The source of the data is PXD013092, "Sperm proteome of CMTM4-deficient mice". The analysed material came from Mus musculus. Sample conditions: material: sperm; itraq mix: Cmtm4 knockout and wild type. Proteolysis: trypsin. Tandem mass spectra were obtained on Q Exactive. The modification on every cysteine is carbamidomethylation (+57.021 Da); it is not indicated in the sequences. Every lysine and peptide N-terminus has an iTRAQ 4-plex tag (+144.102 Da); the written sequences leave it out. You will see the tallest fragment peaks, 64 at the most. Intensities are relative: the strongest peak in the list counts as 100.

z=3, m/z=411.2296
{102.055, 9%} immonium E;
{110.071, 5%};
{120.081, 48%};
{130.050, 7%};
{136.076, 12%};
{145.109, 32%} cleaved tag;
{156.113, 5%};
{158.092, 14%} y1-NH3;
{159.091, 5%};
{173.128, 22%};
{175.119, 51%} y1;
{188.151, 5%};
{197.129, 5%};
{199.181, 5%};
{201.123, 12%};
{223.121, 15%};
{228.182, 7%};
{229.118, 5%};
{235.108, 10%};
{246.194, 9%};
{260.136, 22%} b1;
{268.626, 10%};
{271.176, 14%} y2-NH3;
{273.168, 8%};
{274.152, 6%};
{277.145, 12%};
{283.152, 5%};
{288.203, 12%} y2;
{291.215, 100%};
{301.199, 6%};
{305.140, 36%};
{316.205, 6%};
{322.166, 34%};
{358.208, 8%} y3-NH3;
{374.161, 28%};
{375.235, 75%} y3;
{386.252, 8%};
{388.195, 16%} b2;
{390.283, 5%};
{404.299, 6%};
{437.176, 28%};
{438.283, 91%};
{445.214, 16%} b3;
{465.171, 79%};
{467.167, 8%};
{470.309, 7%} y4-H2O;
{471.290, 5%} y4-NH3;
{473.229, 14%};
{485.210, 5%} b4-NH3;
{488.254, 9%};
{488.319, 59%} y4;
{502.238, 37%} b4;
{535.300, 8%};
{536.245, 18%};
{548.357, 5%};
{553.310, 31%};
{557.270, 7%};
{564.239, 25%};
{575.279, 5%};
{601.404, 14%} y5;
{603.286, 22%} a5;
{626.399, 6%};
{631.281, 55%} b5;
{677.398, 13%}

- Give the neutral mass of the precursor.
  Evaluating 3 × (m/z − 1.00728) gives 1230.667 Da.

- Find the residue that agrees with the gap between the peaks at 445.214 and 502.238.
  Gap of 57.024 observed, consistent with residue mass 57.021 for glycine (G).

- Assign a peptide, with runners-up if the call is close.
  {"DQGGELLSLR": "99%"}

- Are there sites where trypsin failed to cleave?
  None present.

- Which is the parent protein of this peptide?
  Histidine--tRNA ligase, cytoplasmic (Hars1, Q61035), residues 119 to 128 (other genes whose proteins hold it: 1).